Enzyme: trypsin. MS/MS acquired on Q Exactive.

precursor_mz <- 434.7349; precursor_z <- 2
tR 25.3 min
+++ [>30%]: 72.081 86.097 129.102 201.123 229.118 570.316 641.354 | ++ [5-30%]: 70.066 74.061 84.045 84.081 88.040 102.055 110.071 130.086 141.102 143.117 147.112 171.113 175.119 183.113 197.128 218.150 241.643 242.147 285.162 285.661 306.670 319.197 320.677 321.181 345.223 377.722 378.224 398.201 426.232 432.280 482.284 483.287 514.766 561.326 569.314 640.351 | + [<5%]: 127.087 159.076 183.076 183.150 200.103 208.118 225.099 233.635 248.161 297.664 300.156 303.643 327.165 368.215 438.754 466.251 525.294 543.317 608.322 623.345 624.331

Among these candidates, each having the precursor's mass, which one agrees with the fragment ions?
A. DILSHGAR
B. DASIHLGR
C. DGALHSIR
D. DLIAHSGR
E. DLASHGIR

E.

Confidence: probable, 95%
Interpreted peaks: 175.119 y1, 345.223 y3, 482.284 y4, 241.643 y4²⁺, 569.314 y5, 285.162 y5²⁺, 640.351 y6, 320.677 y6²⁺, 229.118 b2, 300.156 b3, 368.215 y7-H2O²⁺, 88.040 a1, 201.123 a2, 143.117 int. GI-CO, 159.076 int. AS, 171.113 int. GI, 225.099 int. SH, 86.097 immonium L/I, 110.071 immonium H